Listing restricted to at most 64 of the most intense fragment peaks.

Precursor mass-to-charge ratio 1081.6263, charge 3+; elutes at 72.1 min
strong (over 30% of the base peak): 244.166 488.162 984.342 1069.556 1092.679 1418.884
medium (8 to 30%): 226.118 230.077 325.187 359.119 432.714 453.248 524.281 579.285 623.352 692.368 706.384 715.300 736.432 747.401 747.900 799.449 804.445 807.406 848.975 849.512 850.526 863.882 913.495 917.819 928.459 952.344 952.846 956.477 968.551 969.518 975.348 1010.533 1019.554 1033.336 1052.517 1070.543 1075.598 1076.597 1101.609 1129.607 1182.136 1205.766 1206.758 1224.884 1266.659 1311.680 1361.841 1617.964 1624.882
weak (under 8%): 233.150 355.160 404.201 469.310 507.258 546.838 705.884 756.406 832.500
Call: NDEELNKLLGK(cm)VTIAQGGVLPNIQAVLLPK 0.35
Interpreted peaks: 230.077 is b2 | 244.166 is y2 | 325.187 is internal LPN | 359.119 is b3 | 453.248 is internal PNIQ | 488.162 is b4 | 524.281 is internal PNIQA | 546.838 is y10(2+) | 623.352 is internal PNIQAV | 706.384 is b12(2+) | 715.300 is b6 | 747.900 is b13-H2O(2+) | 804.445 is b14-H2O(2+) | 848.975 is b15(2+) | 956.477 is b8 | 1010.533 is b19-H2O(2+) | 1019.554 is b19(2+) | 1052.517 is b9-NH3 | 1069.556 is b9 | 1075.598 is precursor-H2O(3+) | 1092.679 is y10 | 1205.766 is y11 | 1361.841 is y13 | 1418.884 is y14 | 1617.964 is y16

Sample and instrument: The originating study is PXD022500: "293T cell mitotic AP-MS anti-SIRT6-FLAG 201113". Species: Homo sapiens. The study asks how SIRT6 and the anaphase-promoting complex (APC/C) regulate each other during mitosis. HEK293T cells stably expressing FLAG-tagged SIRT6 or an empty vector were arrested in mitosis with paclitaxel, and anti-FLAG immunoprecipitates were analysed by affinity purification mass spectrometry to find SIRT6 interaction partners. Experimental condition: strain: HEK293T; material: cells; treatment: paclitaxel (mitotic arrest); time: mitosis; medium: DMEM with 10% fetal bovine serum; extract: anti-FLAG immunoprecipitation, in-gel digest. The proteins were cleaved with trypsin. These are HCD spectra acquired on Q Exactive HF.